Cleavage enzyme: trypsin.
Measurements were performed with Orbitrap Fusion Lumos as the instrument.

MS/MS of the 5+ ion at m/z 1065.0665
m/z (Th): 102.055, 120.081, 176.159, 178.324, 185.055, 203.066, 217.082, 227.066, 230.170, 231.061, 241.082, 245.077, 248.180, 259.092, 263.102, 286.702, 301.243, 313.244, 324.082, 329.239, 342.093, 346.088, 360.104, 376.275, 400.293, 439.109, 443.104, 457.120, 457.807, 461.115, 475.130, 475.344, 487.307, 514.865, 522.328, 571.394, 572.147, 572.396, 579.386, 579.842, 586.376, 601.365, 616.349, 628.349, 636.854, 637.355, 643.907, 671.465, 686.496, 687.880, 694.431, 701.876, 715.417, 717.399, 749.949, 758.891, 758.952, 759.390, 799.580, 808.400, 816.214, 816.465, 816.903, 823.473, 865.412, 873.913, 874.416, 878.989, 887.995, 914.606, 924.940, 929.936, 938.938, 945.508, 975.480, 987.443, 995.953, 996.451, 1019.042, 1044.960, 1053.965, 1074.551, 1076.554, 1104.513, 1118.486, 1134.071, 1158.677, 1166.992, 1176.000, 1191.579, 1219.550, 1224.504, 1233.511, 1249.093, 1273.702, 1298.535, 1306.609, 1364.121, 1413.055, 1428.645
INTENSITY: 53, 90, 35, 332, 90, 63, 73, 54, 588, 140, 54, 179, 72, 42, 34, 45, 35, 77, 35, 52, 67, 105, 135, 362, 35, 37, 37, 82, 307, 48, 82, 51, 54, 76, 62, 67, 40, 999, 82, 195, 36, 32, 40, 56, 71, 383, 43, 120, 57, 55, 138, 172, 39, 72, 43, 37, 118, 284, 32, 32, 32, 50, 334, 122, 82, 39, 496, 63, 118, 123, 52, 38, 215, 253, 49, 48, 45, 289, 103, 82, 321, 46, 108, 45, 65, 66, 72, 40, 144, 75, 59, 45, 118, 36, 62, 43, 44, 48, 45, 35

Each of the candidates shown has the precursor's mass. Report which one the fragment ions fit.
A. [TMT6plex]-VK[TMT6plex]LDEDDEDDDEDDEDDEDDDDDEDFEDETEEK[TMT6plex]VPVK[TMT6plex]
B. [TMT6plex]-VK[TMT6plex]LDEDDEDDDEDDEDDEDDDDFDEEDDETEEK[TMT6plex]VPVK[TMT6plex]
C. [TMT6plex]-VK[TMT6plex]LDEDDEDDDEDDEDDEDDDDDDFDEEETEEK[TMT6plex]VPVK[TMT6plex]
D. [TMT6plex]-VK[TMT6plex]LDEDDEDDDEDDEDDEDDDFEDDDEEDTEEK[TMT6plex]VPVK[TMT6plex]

C.

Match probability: 99%
Fragment assignments:
- 572.396: y3
- 230.170: intact tag
- 874.416: b11 2+
- 637.355: b7 2+
- 376.275: y1
- 816.903: b10 2+
- 1053.965: b14 2+
- 457.807: b4 2+
- 996.451: b13 2+
- 759.390: b9 2+
- 945.508: y12 2+
- 938.938: b12 2+
- 579.842: b6 2+
- 245.077: internal DE
- 701.876: b8 2+
- 1176.000: b16 2+
- 231.061: internal DD
- 694.431: y8 2+
- 360.104: internal DED
- 914.606: b4
- 823.473: y10 2+
- 671.465: y4
- 758.952: y9 2+
- 1233.511: b17 2+
- 887.995: y11 2+
- 1076.554: y14 2+
- 346.088: internal DDD
- 1019.042: y13 2+
- 120.081: immonium F
- 1044.960: b14-H2O 2+
- 475.130: internal DEDD
- 865.412: b11-H2O 2+
- 579.386: y6 2+
- 514.865: y5 2+
- 1191.579: y16 2+
- 217.082: internal DE-CO
- 1158.677: b6
- 717.399: internal TEEK[TMT6plex]
- 342.093: internal DED-H2O
- 1134.071: y15 2+
- 1118.486: b15 2+
- 878.989: y11-H2O 2+
- 203.066: internal DD-CO
- 522.328: b5 2+
- 1273.702: b7
- 686.496: b2
- 628.349: b7-H2O 2+
- 227.066: internal DE-H2O
- 487.307: internal EK[TMT6plex]
- 241.082: internal EE-H2O
- 102.055: immonium E
- 329.239: b1
- 475.344: y2
- 461.115: internal DDDD
- 1364.121: y19 2+
- 987.443: b13-H2O 2+
- 286.702: y3 2+
- 1413.055: b20 2+
- 1224.504: b17-H2O 2+
- 1306.609: y18 2+
- 749.949: y9-H2O 2+
- 643.907: y7 2+
- 259.092: internal EE
- 1166.992: b16-H2O 2+
- 616.349: internal EEK[TMT6plex]
- 715.417: internal K[TMT6plex]LDE
- 929.936: b12-H2O 2+
- 586.376: internal K[TMT6plex]LD
- 1249.093: y17 2+
- 400.293: b3 2+
- 301.243: a1
- 1428.645: y20 2+
- 263.102: internal DF
- 799.580: b3